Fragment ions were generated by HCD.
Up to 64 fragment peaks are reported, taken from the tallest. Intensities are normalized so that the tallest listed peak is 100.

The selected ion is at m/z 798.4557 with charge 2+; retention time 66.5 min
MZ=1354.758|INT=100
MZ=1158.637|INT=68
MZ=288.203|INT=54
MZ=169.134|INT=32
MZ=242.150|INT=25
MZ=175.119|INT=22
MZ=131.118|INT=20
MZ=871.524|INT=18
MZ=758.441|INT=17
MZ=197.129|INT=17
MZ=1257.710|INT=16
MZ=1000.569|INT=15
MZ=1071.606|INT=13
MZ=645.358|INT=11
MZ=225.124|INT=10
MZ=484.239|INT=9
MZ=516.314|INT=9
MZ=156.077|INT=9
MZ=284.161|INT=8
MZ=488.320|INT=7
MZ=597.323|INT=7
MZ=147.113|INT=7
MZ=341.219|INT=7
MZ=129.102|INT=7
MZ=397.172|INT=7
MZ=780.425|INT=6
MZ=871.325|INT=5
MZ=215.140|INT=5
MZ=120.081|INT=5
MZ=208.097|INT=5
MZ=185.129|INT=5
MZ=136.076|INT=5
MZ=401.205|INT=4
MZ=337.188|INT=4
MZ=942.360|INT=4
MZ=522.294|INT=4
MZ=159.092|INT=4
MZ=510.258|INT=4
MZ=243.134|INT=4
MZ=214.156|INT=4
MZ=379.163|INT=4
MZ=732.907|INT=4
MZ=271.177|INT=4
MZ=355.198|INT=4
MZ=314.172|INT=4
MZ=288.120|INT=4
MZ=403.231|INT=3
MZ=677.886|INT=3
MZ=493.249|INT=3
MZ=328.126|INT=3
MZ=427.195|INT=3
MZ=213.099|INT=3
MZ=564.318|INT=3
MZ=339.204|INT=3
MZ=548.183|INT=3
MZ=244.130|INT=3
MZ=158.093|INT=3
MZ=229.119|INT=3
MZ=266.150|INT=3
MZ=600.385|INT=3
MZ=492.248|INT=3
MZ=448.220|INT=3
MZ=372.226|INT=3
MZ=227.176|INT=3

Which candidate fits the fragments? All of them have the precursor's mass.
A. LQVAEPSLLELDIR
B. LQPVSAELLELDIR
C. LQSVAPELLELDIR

Option B, LQPVSAELLELDIR. Counting the matched b and y ions gives 11 for A, 15 for B and 11 for C.

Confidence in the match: 99%
Fragment annotation:
158.093  y1-NH3
169.134  int(PV-CO)
175.119  y1
197.129  int(PV)
214.156  a2
215.140  int(EL-CO)
225.124  b2-NH3
227.176  int(LL)
229.119  int(LD)
242.150  b2
243.134  int(EL)
266.150  int(PVS-H2O)
271.177  y2-NH3
284.161  int(PVS)
288.120  int(SAE)
288.203  y2
314.172  int(AEL)
339.204  b3
355.198  int(PVSA)
401.205  int(SAEL)
403.231  y3
484.239  int(PVSAE)
516.314  y4
597.323  int(PVSAEL)
645.358  y5
677.886  y12++
732.907  y13-H2O++
758.441  y6
871.524  y7
1000.569  y8
1071.606  y9
1158.637  y10
1257.710  y11
1354.758  y12